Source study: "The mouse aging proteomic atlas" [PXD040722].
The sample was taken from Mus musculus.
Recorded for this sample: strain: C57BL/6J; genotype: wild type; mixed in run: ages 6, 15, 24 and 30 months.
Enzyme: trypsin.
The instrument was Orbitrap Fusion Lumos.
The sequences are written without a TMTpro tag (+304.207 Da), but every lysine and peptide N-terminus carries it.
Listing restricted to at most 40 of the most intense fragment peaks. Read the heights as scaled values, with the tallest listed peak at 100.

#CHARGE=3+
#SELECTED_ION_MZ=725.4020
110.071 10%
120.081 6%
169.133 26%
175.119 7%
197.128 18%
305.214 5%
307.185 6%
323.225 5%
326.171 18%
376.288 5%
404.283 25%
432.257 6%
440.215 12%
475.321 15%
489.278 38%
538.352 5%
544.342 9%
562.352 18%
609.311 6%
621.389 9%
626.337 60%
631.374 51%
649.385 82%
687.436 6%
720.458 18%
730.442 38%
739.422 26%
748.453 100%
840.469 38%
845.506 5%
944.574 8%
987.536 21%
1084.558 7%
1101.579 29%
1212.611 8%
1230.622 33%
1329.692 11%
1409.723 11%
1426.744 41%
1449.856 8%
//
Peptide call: VASSVPVENFTIHGGLSR
Estimated confidence: 0.99
Lower-ranked matches: none
Modified residues: only the fixed ones; Calculated monoisotopic mass: 2173.1816 Da; Error: +1.2 ppm; Matched intensity: 97%; From protein: 2-oxoglutarate dehydrogenase complex component E1 (Ogdh, Q60597); Position in protein: 620-637; Taxon: Mus musculus; Stretches of unproven order: G15-S17
Peak annotations: 110.07 [imm(H)]; 120.08 [imm(F)]; 169.13 [VP-CO internal]; 175.12 [y1]; 197.13 [VP internal]; 305.21 [cleaved tag]; 326.17 [PVE internal]; 376.29 [a1]; 404.28 [b1]; 432.26 [y4]; 440.22 [PVEN internal]; 475.32 [b2]; 489.28 [y5]; 544.34 [b3-H2O]; 562.35 [b3]; 609.31 [y6-NH3]; 621.39 [a4]; 626.34 [y6]; 631.37 [b4-H2O]; 649.39 [b4]; 720.46 [a5]; 730.44 [b5-H2O]; 739.42 [y7]; 748.45 [b5]; 840.47 [y8]; 845.51 [b6]; 944.57 [b7]; 987.54 [y9]; 1084.56 [y10-NH3]; 1101.58 [y10]; 1212.61 [y11-H2O]; 1230.62 [y11]; 1329.69 [y12]; 1409.72 [y13-NH3]; 1426.74 [y13]